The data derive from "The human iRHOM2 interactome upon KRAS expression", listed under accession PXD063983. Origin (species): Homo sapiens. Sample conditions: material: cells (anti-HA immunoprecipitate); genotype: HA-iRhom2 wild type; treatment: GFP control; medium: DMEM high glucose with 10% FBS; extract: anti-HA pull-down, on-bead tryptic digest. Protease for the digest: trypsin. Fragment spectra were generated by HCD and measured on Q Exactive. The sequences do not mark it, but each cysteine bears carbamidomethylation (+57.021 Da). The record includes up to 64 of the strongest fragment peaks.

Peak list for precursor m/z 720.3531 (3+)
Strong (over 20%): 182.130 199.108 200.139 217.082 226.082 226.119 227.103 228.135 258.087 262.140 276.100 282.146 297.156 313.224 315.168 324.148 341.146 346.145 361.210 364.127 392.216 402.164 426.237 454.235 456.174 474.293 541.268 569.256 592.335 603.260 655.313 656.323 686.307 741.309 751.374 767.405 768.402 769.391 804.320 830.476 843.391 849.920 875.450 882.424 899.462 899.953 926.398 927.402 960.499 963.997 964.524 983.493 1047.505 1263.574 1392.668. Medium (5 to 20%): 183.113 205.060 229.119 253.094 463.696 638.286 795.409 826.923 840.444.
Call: KADPENIKSEGDGTQDIVDK
Match probability: 99%
Formula: C89H147N25O37 | Calculated monoisotopic mass: 2158.0390 Da | Error: -0.7 ppm | Intensity explained: 41% | Bonds covered: 11 of 19 | From protein: Telomere-associated protein RIF1 (RIF1, Q5UIP0) | Observed mass: 2158.037 Da | Residues the ladder does not order: K1-A2, P4-E5, S9-E10, G11-D12, G13-D16, D19-K20
Ion assignments: 262.140 -> y2 | 361.210 -> y3 | 474.293 -> y4 | 875.450 -> y8 | 1047.505 -> y10 | 1263.574 -> y12 | 200.139 -> b2 | 315.168 -> b3 | 541.268 -> b5 | 655.313 -> b6 | 768.402 -> b7 | 843.391 -> b16++ | 182.130 -> b2-H2O | 183.113 -> b2-NH3 | 297.156 -> b3-H2O | 638.286 -> b6-NH3 | 751.374 -> b7-NH3 | 341.146 -> int(PEN) | 402.164 -> int(DGTQ) | 454.235 -> int(PENI) | 456.174 -> int(DPEN)